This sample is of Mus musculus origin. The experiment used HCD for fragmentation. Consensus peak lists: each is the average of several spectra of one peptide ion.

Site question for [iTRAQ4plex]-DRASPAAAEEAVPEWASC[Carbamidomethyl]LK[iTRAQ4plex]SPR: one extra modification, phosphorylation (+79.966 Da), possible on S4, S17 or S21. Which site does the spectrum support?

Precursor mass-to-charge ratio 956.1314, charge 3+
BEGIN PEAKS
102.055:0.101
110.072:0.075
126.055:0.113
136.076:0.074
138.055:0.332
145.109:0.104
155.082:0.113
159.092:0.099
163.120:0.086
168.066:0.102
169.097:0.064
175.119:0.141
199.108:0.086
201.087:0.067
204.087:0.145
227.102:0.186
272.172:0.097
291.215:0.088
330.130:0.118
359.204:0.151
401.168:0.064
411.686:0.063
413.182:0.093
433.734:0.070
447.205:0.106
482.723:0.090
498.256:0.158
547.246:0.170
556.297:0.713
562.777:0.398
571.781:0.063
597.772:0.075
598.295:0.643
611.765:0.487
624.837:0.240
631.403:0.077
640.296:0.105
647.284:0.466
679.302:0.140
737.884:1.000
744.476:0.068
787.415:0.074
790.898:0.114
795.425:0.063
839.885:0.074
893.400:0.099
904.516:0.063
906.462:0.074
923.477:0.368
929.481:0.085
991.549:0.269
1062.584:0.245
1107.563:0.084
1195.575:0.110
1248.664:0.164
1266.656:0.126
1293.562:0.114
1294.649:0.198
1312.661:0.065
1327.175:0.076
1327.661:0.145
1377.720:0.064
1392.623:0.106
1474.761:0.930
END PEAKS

The ions b(10)(2+) at 611.765, y(11)(2+) at 737.884 and y(11) at 1474.761 fit S4 and not S17. S4, not S21, is consistent with b(10)(2+) at 611.765, y(11)(2+) at 737.884 and y(11) at 1474.761. S4 is the site: [iTRAQ4plex]-DRAS[Phospho]PAAAEEAVPEWASC[Carbamidomethyl]LK[iTRAQ4plex]SPR.

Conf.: 99%
Identified fragments: 102.055 = immonium E, 145.109 = cleaved tag, 159.092 = immonium W, 169.097 = internal-PA, 175.119 = y(1), 199.108 = internal-PE-CO, 201.087 = internal-AE, 227.102 = internal-PE, 272.172 = y(2), 330.130 = internal-AEE, 359.204 = y(3), 401.168 = internal-AAEE, 411.686 = b(6)(2+), 413.182 = internal-PEW, 433.734 = b(8)-H3PO4(2+), 447.205 = b(7)(2+), 482.723 = b(8)(2+), 498.256 = b(9)-H3PO4(2+), 547.246 = b(9)(2+), 556.297 = b(4)-H3PO4, 562.777 = b(10)-H3PO4(2+), 598.295 = b(11)-H3PO4(2+), 611.765 = b(10)(2+), 624.837 = y(9)(2+), 631.403 = y(4), 647.284 = b(11)(2+), 737.884 = y(11)(2+), 787.415 = y(12)(2+), 795.425 = b(7)-H3PO4, 893.400 = b(7), 904.516 = y(6), 923.477 = prec-H3PO4(3+), 991.549 = y(7), 1062.584 = y(8), 1195.575 = b(11)-H3PO4, 1248.664 = y(9), 1293.562 = b(11), 1294.649 = b(12)-H3PO4, 1377.720 = y(10), 1392.623 = b(12), 1474.761 = y(11)